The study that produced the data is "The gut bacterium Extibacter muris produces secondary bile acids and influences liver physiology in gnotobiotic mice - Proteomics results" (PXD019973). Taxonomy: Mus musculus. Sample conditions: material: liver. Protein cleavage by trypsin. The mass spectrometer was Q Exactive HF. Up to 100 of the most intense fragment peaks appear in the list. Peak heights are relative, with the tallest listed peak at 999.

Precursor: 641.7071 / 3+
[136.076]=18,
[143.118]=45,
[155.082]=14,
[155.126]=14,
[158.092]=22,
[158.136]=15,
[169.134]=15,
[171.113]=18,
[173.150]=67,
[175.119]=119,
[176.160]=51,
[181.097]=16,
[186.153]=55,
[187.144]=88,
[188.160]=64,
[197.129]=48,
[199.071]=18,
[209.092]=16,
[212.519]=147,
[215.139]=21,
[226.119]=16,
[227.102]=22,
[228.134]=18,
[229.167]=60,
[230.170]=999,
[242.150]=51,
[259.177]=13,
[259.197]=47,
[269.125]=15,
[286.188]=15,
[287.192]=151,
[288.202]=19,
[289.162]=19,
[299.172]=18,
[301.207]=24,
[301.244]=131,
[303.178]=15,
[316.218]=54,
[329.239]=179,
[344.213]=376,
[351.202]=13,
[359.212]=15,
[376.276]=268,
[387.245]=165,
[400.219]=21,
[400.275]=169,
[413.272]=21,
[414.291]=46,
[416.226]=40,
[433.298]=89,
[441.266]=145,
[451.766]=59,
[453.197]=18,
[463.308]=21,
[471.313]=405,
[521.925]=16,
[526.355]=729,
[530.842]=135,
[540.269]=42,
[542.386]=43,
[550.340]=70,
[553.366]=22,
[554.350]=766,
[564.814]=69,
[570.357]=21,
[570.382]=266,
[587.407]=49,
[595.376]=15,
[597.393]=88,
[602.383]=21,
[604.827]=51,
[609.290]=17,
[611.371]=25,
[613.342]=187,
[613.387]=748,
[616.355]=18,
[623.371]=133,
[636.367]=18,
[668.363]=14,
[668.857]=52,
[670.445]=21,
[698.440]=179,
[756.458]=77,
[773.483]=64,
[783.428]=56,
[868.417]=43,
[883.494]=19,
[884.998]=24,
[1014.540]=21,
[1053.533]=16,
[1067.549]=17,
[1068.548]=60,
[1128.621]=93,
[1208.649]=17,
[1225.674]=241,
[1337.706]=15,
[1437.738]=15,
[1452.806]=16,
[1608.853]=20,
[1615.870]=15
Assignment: (+229.16)-VAAVQPPEEGPSRK(+229.16) (confidence 98%)
Modifications: a TMT 6/10/11-plex tag on the N-terminus and a TMT 6/10/11-plex tag on K14; Calculated mass: 1922.0991 Da; Share of listed intensity explained: 42%; Bond coverage: 9 of 13; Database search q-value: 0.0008; Source protein: Eukaryotic translation initiation factor 4B (Eif4b, Q8BGD9); Location: 512-525; Species: Mus musculus; Order not shown by the fragments: P7-E8, G10-R13
Peak labels:
230.170 → whole tag
242.150 → internal-AAV
299.172 → internal-AVQ
301.244 → a1
329.239 → b1
376.276 → y1
387.245 → y5++
400.275 → b2
451.766 → y6++
453.197 → internal-PPEE
471.313 → b3
542.386 → a4
564.814 → y8++
570.382 → b4
602.383 → y3-NH3
604.827 → y9-NH3++
613.342 → y9++
668.363 → y10-H2O++
668.857 → y10-NH3++
670.445 → a5
698.440 → b5
756.458 → y5-NH3
773.483 → y5
1014.540 → y7-NH3
1128.621 → y8
1208.649 → y9-NH3
1225.674 → y9
1452.806 → y11